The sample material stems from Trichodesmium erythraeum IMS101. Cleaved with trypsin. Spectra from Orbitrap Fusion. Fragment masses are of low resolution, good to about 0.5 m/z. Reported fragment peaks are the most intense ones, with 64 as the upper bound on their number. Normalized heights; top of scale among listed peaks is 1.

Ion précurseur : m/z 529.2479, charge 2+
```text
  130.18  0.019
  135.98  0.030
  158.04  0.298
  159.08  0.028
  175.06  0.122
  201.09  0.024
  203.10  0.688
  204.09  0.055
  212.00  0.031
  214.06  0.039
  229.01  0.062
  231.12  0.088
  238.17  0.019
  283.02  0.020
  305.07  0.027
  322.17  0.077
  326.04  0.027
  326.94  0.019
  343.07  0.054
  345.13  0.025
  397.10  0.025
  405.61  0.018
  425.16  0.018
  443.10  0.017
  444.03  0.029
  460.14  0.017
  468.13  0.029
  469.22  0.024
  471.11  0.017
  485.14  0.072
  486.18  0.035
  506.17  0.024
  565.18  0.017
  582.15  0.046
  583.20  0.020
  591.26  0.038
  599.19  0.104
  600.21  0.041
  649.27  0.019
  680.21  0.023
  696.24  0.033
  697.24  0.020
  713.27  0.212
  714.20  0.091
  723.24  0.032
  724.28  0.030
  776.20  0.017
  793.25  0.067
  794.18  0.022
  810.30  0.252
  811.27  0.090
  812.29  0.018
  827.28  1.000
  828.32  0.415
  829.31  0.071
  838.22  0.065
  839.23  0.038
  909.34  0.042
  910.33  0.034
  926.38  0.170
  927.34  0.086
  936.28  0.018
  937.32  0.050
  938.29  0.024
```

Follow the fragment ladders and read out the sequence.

Precursor at m/z 529.2479 and 2+, hence neutral mass 1056.481 Da.

Stepping through the y ions from the C-terminus, beginning from water plus a proton (19.018):
y1 175.06: +156.04 = R
y2 322.17: +147.11 = F
y3 485.14: +162.97 = Y
y4 599.19: +114.05 = N
y5 713.27: +114.08 = N
y6 827.28: +114.01 = N
y7 926.38: +99.10 = V
From the final y ion to the full peptide (MH+): 131.11 = M

The b-ion series, read from the N-terminus, with a start of 1.007 (one proton):
b2 231.12: +230.11 = a gap that may be D + D, or E + T, or M + V (this step gives no order)
b3 345.13: +114.01 = N

The match is MVNNNYFR (calculated mass 1056.481 Da).

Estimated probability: 99%
Assigned peaks:
- 827.28: y6
- 203.10: a2
- 828.32: y6 iso1
- 158.04: y1-NH3
- 810.30: y6-NH3
- 713.27: y5
- 926.38: y7
- 175.06: y1
- 599.19: y4
- 714.20: y5 iso1
- 811.27: y6-NH3 iso1
- 231.12: b2
- 927.34: y7 iso1
- 322.17: y2
- 485.14: y3
- 582.15: y4-NH3
- 909.34: y7-NH3
- 600.21: y4 iso1
- 696.24: y5-NH3
- 135.98: Imm-Y
- 468.13: y3-NH3
- 305.07: y2-NH3
- 345.13: b3
- 583.20: y4-NH3 iso1
- 697.24: y5-NH3 iso1